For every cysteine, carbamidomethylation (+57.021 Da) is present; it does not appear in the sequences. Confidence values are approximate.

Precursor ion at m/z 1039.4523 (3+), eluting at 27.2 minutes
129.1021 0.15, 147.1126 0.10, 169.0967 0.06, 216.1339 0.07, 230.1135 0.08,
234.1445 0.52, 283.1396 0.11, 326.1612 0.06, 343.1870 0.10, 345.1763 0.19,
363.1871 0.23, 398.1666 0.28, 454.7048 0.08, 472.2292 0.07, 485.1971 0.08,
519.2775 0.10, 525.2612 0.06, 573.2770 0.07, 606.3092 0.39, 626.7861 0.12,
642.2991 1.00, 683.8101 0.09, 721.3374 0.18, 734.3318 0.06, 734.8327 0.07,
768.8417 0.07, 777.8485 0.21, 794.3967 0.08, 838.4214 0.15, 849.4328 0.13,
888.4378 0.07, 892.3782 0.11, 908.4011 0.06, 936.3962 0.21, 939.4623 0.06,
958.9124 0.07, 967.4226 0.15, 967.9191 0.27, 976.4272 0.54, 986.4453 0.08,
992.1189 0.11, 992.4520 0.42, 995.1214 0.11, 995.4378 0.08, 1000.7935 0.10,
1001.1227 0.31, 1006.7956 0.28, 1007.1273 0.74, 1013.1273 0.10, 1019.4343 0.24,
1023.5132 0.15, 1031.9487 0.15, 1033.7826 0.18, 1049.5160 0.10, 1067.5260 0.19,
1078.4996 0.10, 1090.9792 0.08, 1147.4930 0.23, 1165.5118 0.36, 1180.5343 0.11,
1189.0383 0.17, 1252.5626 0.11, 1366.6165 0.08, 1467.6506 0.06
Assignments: 147.11 is y1, 234.14 is y2, 363.19 is y3, 519.28 is y5, 606.31 is y6, 721.34 is y7, 849.43 is y8, 1078.50 is y10, 1252.56 is y12, 626.79 is y12++, 1366.62 is y13, 683.81 is y13++, 1467.65 is y14, 734.33 is y14++, 777.85 is y15++, 892.38 is y17++, 1090.98 is y21++, 1189.04 is y23++, 343.19 is b2, 472.23 is b3, 573.28 is b4, 936.40 is b7, 1165.51 is b9, 129.10 is y1-H2O, 216.13 is y2-H2O, 345.18 is y3-H2O, 768.84 is y15-H2O++, 967.92 is y19-NH3++, 1031.95 is y20-NH3++, 1180.53 is y23-NH3++, 326.16 is b2-NH3, 642.30 is b5-H3PO4, 838.42 is b7-H3PO4, 939.46 is b8-H3PO4, 1019.43 is b8-H2O, 1067.53 is b9-H3PO4, 1147.49 is b9-H2O, 908.40 is a7, 1006.80 is prec-H3PO4+++, 1033.78 is prec-NH3+++, 169.10 is internal PA, 230.11 is internal TQ, 283.14 is internal PAN, 398.17 is internal PAND, 485.20 is internal PANDS, 734.83 is y14++ M+1, 1007.13 is prec-H3PO4+++ M+1
Best hit: WRETS[Phospho]PVTQPANDSTNSSNDKDSGVESK
Match probability: 98%
Modified residues: phosphorylation on S5 | Elemental formula: C123H195N38O55P | Calculated monoisotopic mass: 3115.3368 Da | Cleavages seen: 19 of 27 | Order not fixed by the main ion series: W1-R2, P6-V7, T8-Q9, P10-A11, N12-D13, N19-D20, G24-V25

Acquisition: Protease for the digest: trypsin. Note that the instrument was Orbitrap Fusion.